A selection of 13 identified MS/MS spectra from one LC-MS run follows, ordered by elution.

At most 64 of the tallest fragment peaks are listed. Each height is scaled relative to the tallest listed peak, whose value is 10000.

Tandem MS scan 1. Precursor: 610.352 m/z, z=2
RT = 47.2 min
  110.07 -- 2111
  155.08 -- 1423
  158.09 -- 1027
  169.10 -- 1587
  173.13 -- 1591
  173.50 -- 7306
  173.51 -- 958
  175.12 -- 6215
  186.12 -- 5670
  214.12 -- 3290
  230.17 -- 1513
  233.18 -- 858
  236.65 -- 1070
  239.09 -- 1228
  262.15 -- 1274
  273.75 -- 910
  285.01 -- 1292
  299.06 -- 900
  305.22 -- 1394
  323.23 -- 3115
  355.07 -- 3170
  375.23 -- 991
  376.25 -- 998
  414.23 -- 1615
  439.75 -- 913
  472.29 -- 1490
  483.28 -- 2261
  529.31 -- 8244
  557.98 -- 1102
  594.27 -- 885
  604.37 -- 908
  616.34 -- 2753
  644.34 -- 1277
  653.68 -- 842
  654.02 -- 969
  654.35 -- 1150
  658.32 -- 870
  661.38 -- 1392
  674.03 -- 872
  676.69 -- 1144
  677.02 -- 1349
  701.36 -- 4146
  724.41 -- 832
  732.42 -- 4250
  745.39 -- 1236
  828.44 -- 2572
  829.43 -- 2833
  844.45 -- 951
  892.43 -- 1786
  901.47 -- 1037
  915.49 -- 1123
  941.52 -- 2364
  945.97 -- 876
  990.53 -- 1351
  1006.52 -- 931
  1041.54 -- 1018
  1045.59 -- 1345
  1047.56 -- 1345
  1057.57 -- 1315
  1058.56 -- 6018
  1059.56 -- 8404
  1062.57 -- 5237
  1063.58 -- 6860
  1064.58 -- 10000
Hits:
1. (tmtpro)-AVEGAIAER (probable)
Monoisotopic mass: 1218.6893 Da
Fragment ions:
175.12,y1+
616.34,y6+
745.39,y7+
844.45,y8+
376.25,b1+
604.37,b3+
661.38,b4+
732.42,b5+
1045.59,b8+
158.09,y1-NH3+
305.22,tag ion

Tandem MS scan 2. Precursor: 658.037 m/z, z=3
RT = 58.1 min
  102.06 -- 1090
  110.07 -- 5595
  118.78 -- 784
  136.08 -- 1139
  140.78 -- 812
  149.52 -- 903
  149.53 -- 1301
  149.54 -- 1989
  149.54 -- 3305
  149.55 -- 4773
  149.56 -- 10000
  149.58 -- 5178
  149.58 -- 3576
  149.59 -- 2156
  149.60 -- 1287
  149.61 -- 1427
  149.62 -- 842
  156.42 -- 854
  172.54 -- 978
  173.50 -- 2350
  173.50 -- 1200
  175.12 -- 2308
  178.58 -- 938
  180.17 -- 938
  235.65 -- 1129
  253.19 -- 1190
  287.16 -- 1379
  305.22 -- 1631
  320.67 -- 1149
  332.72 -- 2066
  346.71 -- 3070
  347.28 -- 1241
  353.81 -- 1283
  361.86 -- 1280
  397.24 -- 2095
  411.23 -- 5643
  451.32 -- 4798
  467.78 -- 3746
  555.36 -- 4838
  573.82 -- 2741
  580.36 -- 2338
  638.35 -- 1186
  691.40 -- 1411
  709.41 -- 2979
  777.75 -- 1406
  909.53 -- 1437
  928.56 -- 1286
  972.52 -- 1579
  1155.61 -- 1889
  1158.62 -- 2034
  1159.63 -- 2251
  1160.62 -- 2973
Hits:
1. (tmtpro)-LHHELETVEEK(tmtpro) (secure)
Monoisotopic mass: 1971.0922 Da
Fragment ions:
451.32,y1+
580.36,y2+
709.41,y3+
909.53,y5+
555.36,b2+
346.71,b3++
411.23,b4++
467.78,b5++
691.40,y3-H2O+
573.82,b7-H2O++
102.06,imm E
110.07,imm H
305.22,tag ion

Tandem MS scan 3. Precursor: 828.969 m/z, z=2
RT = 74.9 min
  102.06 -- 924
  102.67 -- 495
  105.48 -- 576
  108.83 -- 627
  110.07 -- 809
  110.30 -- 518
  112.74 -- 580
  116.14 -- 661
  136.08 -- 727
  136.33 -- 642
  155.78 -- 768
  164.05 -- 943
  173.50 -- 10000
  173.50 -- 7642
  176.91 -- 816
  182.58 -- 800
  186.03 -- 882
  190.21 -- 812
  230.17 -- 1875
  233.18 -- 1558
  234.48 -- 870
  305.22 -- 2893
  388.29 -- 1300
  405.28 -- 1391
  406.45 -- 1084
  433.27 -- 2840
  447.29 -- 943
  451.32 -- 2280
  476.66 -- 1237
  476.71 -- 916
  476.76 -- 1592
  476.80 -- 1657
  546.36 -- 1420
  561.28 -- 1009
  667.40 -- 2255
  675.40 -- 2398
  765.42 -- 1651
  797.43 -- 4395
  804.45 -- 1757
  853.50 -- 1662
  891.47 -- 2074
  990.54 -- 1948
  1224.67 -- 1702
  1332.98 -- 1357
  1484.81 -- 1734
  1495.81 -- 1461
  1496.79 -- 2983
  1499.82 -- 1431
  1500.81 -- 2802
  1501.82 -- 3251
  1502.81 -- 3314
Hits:
1. (tmtpro)-QLEESVSEK(tmtpro) (secure)
Monoisotopic mass: 1655.9227 Da
Fragment ions:
451.32,y1+
667.40,y3+
853.50,y5+
1224.67,y8+
433.27,b1+
546.36,b2+
675.40,b3+
804.45,b4+
891.47,b5+
990.54,b6+
405.28,a1+
102.06,imm E
305.22,tag ion

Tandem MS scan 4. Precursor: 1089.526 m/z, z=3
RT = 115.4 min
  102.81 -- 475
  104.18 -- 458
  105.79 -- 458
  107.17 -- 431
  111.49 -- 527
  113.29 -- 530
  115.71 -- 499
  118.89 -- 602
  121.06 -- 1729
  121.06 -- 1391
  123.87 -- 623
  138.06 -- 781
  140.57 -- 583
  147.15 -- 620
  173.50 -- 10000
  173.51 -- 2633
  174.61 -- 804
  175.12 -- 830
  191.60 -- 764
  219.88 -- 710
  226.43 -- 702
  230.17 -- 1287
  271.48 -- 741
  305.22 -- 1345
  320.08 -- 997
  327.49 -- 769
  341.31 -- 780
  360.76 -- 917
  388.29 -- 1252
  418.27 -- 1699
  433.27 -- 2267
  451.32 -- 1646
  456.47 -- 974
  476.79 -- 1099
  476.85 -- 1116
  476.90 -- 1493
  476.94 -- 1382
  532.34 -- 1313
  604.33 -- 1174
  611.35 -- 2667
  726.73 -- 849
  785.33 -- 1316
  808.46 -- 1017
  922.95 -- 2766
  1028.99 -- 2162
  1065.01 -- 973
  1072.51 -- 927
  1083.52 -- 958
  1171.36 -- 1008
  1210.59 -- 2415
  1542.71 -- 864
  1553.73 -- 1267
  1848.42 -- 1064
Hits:
1. (tmtpro)-QVFESDEAPDGSSYQDEQDDLK(tmtpro)R (probable)
Monoisotopic mass: 3265.5508 Da
Fragment ions:
175.12,y1+
360.76,y3++
418.27,y4++
604.33,y7++
922.95,y13++
1028.99,y15++
433.27,b1+
532.34,b2+
808.46,b4+
1210.59,b8+
1083.52,precursor-H2O+++
305.22,tag ion

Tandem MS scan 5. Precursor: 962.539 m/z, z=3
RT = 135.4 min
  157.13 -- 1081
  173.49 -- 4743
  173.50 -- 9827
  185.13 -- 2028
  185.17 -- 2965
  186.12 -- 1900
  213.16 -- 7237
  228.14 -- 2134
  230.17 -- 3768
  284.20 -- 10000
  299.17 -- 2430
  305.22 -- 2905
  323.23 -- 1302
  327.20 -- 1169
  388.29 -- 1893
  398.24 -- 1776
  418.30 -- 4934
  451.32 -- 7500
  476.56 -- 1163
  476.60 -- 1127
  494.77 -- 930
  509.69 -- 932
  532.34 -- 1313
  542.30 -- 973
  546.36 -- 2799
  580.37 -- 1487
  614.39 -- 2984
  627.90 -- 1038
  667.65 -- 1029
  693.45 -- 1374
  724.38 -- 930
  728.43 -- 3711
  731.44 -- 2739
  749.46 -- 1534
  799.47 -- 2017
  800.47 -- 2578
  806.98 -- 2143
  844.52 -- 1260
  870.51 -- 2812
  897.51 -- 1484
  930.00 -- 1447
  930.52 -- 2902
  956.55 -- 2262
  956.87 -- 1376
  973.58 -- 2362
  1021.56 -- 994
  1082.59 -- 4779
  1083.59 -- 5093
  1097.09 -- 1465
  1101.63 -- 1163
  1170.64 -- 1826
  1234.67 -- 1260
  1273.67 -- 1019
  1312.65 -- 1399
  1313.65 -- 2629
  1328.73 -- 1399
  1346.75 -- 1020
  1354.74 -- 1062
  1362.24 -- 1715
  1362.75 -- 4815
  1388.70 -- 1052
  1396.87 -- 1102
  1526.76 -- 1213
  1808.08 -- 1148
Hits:
1. (tmtpro)-LQGQLEQGDDTAAEK(tmtpro)LEK(tmtpro) (secure)
Monoisotopic mass: 2884.5964 Da
Fragment ions:
451.32,y1+
580.37,y2+
693.45,y3+
627.90,y5++
1396.87,y7+
749.46,y8++
806.98,y9++
1021.56,y13++
1170.64,y16++
1234.67,y17++
418.30,b1+
546.36,b2+
731.44,b4+
844.52,b5+
973.58,b6+
1101.63,b7+
1273.67,b9+
1388.70,b10+
1097.09,b15++
956.55,precursor-H2O+++
956.87,precursor-NH3+++
299.17,int. GQL
305.22,tag ion

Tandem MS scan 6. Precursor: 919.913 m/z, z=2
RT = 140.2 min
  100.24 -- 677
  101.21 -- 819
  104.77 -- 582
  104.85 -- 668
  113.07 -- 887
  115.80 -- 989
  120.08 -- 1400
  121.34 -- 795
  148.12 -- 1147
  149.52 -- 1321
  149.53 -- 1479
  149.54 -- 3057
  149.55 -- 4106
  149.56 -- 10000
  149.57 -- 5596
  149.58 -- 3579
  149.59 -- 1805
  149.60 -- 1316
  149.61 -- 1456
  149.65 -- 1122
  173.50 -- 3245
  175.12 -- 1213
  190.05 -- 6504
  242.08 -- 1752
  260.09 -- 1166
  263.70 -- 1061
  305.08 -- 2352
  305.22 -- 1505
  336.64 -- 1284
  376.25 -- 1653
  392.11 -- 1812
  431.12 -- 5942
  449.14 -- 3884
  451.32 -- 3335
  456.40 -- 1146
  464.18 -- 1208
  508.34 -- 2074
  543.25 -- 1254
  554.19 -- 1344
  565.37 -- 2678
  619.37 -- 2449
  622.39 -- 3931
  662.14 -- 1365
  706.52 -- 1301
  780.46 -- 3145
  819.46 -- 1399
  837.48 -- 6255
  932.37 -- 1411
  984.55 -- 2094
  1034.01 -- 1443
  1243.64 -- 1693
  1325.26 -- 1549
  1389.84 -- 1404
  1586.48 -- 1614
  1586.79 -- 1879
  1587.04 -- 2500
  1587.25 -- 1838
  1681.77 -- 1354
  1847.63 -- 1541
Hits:
1. (ac)-M(ox)DSGFGSDFGGTGGGK(tmtpro) (secure)
Monoisotopic mass: 1837.8113 Da
Fragment ions:
451.32,y1+
508.34,y2+
565.37,y3+
622.39,y4+
780.46,y6+
837.48,y7+
984.55,y8+
1243.64,y11+
190.05,b1+
305.08,b2+
392.11,b3+
449.14,b4+
819.46,y7-H2O+
431.12,b4-H2O+
242.08,int. DSG-H2O
260.09,int. DSG
120.08,imm F
305.22,tag ion

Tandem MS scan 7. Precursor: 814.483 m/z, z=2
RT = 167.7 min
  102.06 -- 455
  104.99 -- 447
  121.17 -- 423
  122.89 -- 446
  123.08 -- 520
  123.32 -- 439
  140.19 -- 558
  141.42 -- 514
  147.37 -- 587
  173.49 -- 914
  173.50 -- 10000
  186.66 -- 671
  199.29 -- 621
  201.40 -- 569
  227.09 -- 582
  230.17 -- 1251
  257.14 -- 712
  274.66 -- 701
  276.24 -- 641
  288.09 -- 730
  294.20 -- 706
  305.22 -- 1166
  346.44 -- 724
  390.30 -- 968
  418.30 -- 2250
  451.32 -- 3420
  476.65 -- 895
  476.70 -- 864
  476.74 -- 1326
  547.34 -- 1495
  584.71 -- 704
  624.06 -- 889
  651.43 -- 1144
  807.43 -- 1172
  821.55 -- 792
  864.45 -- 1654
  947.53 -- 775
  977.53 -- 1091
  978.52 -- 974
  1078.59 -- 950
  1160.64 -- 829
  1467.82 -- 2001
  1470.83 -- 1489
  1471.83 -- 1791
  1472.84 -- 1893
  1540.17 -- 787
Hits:
1. (tmtpro)-LEMEGITVK(tmtpro) (secure)
Monoisotopic mass: 1626.9512 Da
Fragment ions:
451.32,y1+
651.43,y3+
821.55,y5+
418.30,b1+
547.34,b2+
807.43,b4+
864.45,b5+
977.53,b6+
1078.59,b7+
390.30,a1+
102.06,imm E
305.22,tag ion

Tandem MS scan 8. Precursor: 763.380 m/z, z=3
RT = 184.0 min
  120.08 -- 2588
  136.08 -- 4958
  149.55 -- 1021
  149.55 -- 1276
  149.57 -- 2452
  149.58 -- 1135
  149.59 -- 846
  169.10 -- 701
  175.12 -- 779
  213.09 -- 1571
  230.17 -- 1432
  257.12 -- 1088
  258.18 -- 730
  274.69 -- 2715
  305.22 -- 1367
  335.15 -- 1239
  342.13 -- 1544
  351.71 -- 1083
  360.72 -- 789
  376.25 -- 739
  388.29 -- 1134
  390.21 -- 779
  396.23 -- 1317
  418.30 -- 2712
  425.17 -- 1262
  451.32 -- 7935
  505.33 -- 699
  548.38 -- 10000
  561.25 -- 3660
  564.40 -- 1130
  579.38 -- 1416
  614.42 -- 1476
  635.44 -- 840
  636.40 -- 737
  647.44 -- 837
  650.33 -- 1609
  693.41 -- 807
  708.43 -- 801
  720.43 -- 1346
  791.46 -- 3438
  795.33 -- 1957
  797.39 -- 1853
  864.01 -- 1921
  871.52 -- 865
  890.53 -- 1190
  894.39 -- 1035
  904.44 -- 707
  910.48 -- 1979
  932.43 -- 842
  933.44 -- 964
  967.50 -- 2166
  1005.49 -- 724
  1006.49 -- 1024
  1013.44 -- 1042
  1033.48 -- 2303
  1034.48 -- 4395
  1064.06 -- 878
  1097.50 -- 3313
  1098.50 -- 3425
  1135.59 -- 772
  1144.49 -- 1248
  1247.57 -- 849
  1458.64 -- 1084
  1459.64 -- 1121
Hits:
1. (tmtpro)-LPVQEC(cam)LSYVTC(cam)AQC(cam)R (probable)
Monoisotopic mass: 2287.1084 Da
Fragment ions:
175.12,y1+
335.15,y2+
795.33,y6+
894.39,y7+
1144.49,y9+
418.30,b1+
614.42,b3+
871.52,b5+
136.08,imm Y
305.22,tag ion

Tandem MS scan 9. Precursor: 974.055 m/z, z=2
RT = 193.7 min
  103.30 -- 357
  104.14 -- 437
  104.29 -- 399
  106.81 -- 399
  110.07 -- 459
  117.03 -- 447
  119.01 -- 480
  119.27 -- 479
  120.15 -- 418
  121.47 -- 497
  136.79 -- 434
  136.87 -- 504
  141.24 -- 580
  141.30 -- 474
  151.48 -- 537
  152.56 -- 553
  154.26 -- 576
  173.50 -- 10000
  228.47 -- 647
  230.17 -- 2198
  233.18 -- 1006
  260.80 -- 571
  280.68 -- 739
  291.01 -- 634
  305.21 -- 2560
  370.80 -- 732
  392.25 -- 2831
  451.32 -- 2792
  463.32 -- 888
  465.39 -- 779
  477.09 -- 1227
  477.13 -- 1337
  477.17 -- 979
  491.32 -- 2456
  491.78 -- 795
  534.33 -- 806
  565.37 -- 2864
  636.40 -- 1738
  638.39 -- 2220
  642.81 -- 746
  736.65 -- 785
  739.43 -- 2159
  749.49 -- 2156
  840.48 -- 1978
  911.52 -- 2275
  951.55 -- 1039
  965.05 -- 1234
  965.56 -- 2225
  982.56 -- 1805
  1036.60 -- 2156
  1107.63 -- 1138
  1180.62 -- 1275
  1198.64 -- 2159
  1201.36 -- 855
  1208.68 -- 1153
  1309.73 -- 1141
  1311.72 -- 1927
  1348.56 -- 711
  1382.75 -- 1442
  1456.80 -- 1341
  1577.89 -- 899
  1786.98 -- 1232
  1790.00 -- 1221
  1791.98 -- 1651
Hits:
1. (tmtpro)-SVFTTAASELANK(tmtpro) (secure)
Monoisotopic mass: 1946.0970 Da
Fragment ions:
451.32,y1+
565.37,y2+
636.40,y3+
749.49,y4+
965.56,y6+
1036.60,y7+
1107.63,y8+
1208.68,y9+
1309.73,y10+
1456.80,y11+
392.25,b1+
491.32,b2+
638.39,b3+
739.43,b4+
840.48,b5+
911.52,b6+
982.56,b7+
1198.64,b9+
1311.72,b10+
1382.75,b11+
1180.62,b9-H2O+
463.32,a2+
965.05,precursor-H2O++
305.21,tag ion

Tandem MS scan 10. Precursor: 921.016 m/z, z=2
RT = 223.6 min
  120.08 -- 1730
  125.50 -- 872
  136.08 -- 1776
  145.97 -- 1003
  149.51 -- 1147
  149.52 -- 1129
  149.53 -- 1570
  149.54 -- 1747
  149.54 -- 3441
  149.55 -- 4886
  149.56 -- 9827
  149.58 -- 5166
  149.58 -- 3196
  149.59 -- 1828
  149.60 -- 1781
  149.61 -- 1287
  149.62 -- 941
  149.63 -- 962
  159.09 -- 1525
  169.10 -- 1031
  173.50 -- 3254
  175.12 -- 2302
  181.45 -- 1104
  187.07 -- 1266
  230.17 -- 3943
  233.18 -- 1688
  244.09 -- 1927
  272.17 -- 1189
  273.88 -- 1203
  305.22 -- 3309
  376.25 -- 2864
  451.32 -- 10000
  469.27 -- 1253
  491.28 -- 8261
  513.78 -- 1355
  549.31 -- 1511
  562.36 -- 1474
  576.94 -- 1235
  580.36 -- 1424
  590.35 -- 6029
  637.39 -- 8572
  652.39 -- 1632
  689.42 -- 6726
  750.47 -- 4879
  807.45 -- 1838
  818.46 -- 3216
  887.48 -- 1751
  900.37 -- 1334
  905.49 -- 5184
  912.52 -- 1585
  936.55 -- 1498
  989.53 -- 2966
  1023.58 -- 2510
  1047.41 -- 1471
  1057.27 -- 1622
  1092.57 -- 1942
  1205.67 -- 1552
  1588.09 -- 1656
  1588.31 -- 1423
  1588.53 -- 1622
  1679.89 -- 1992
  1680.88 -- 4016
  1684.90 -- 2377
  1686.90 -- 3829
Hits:
1. (tmtpro)-ADVVESWIGEK(tmtpro) (secure)
Monoisotopic mass: 1840.0228 Da
Fragment ions:
451.32,y1+
580.36,y2+
637.39,y3+
750.47,y4+
936.55,y5+
1023.58,y6+
376.25,b1+
491.28,b2+
590.35,b3+
689.42,b4+
818.46,b5+
905.49,b6+
887.48,b6-H2O+
562.36,a3+
159.09,imm W
305.22,tag ion

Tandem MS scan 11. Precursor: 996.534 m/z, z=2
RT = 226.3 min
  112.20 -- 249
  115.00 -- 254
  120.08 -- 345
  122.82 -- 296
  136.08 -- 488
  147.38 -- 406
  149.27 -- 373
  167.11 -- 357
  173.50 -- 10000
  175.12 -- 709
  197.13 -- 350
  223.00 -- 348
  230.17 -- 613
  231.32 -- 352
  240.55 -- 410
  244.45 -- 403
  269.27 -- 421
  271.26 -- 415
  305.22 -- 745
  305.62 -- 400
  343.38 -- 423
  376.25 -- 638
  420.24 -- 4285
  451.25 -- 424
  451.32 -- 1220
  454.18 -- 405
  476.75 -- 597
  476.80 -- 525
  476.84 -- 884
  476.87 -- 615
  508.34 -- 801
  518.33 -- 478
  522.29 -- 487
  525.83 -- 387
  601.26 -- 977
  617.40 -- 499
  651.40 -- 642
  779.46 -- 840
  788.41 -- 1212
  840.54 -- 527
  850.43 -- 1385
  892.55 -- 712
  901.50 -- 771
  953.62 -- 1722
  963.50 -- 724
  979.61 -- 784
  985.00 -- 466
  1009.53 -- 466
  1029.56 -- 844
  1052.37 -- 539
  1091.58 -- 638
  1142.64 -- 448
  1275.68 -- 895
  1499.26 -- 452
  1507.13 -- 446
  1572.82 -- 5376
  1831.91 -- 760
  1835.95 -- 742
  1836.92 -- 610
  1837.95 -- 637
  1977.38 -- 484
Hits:
1. (tmtpro)-DPAEALQLPMGYVQR (secure)
Monoisotopic mass: 1991.0471 Da
Fragment ions:
175.12,y1+
850.43,y7+
963.50,y8+
1091.58,y9+
1275.68,y11+
1572.82,y14+
420.24,b1+
788.41,b5+
901.50,b6+
1029.56,b7+
1142.64,b8+
136.08,imm Y
305.22,tag ion

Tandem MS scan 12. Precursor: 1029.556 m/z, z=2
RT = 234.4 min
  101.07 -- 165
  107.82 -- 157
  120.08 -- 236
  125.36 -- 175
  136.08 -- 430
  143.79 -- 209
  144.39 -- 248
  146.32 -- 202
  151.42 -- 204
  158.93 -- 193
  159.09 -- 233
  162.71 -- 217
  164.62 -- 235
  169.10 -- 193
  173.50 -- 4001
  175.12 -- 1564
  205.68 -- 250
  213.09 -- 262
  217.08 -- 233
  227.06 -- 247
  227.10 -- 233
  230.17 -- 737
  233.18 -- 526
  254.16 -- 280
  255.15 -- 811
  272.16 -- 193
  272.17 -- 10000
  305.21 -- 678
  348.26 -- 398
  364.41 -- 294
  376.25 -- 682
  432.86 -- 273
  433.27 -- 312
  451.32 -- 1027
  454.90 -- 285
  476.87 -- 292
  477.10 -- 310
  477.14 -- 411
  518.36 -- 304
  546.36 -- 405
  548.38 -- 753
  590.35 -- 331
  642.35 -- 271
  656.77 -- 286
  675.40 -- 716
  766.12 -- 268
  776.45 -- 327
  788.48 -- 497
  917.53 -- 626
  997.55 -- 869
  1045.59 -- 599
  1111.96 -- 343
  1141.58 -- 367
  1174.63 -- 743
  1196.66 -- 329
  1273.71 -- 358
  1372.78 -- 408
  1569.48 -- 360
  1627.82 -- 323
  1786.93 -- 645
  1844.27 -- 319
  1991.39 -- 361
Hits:
1. (tmtpro)-AGLELEQEVVGLEDPR (secure)
Monoisotopic mass: 2057.0965 Da
Fragment ions:
175.12,y1+
272.17,y2+
1141.58,y10+
376.25,b1+
433.27,b2+
546.36,b3+
675.40,b4+
788.48,b5+
917.53,b6+
1045.59,b7+
1174.63,b8+
1273.71,b9+
1372.78,b10+
1786.93,b14+
254.16,y2-H2O+
255.15,y2-NH3+
348.26,a1+
518.36,a3+
213.09,int. DP
101.07,imm Q
305.21,tag ion

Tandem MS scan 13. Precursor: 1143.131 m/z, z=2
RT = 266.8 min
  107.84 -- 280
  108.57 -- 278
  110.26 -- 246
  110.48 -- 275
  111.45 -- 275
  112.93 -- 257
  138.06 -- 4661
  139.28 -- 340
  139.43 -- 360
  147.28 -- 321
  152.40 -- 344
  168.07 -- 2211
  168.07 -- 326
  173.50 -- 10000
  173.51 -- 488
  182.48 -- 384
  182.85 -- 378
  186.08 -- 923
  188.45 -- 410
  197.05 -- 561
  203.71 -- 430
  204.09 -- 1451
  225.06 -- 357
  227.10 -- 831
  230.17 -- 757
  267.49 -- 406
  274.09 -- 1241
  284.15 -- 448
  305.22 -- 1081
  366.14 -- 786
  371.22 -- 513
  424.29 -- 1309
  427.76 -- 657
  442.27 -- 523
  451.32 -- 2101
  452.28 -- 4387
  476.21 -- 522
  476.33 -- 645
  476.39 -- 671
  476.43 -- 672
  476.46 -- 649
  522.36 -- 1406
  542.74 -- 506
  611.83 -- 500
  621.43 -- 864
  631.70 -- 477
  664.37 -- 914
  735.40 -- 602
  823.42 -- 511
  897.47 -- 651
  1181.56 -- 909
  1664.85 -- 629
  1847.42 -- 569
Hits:
1. (tmtpro)-FPDATETDLQELVAK(tmtpro) (secure)
Monoisotopic mass: 2284.2448 Da
Fragment ions:
451.32,y1+
522.36,y2+
621.43,y3+
452.28,b1+
664.37,b3+
735.40,b4+
1181.56,b8+
1664.85,b12+
424.29,a1+
305.22,tag ion

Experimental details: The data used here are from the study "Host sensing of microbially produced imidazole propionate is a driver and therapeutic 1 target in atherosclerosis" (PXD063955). Source species: Mus musculus. The study tests whether the microbial metabolite imidazole propionate (ImP) drives atherosclerosis through the imidazoline-1 receptor in myeloid cells. Mouse bone marrow-derived macrophages and embryonic fibroblasts were treated in vitro with or without ImP (10 µM), with or without the receptor antagonist AGN192403, for 3 h, then analysed by proteomics and phosphoproteomics. Proteins were proteolysed with trypsin. Instrument: Orbitrap Fusion (fragmentation by HCD).